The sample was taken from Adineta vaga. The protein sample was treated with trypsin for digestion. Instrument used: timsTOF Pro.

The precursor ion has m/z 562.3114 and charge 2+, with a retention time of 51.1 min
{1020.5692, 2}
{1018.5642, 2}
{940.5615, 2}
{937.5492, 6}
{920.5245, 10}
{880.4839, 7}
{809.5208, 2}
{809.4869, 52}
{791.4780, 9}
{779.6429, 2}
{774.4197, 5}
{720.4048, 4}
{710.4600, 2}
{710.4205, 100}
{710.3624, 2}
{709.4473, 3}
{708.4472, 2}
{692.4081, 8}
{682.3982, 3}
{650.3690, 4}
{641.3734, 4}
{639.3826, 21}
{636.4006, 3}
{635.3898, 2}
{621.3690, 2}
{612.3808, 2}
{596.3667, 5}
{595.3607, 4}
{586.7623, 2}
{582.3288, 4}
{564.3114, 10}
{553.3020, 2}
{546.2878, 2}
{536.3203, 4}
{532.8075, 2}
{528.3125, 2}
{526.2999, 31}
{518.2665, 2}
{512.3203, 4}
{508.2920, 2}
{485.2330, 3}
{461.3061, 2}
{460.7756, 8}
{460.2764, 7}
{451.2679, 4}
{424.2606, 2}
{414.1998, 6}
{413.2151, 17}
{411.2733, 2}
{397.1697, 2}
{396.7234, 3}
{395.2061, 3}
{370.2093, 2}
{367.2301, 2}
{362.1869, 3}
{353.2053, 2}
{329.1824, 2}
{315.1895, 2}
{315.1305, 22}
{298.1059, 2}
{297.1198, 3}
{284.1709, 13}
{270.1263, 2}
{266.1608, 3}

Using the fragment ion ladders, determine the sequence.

The precursor, m/z 562.3114 with charge state 2+, has neutral mass 1122.608 Da.

y series, reading in from the C-terminus, initial value water plus a proton (19.018):
y2 284.1709: +265.1531 = a gap that fits H + K (order open)
y3 413.2151: +129.0442 = E
y4 526.2999: +113.0848 = L/I
y5 639.3826: +113.0827 = L/I
y6 710.4205: +71.0379 = A
y7 809.4869: +99.0664 = V
y8 937.5492: +128.0623 = Q
What remains between the final y ion and the whole peptide (MH+)? 186.07 = a gap that fits W, or A + D, or E + G (order open)

b series (read from the N-terminus; start 1.007, a proton):
b? 315.1305: +314.1232 = a gap that fits Q + W (order open)
b? 414.1998: +99.0693 = V
b? 485.2330: +71.0332 = A

The steps fix <186.07>QVALLE<265.1531>, where a mass stands for residues that they leave open. L = Leu or Ile.

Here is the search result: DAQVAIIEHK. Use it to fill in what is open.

186.07: DA, 186.064 by calculation
265.1531: HK, 265.154 by calculation
Calculated mass 1122.603 Da; observed 1122.608 Da.

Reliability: confident
Peak identities: {"y2": 284.1709, "y3": 413.2151, "y4": 526.2999, "y5": 639.3826, "y6": 710.4205, "y7": 809.4869, "y8": 937.5492, "b3": 315.1305, "b4": 414.1998, "b5": 485.2330, "y2-H2O": 266.1608, "y3-H2O": 395.2061, "y4-H2O": 508.2920, "y5-H2O": 621.3690, "y6-H2O": 692.4081, "y7-H2O": 791.4780, "y8-NH3": 920.5245, "y8-H2O^2": 460.2764, "b3-H2O": 297.1198, "b3-NH3": 298.1059, "b4-NH3": 397.1697, "p-H2O^2": 553.3020, "internal AQVA": 370.2093}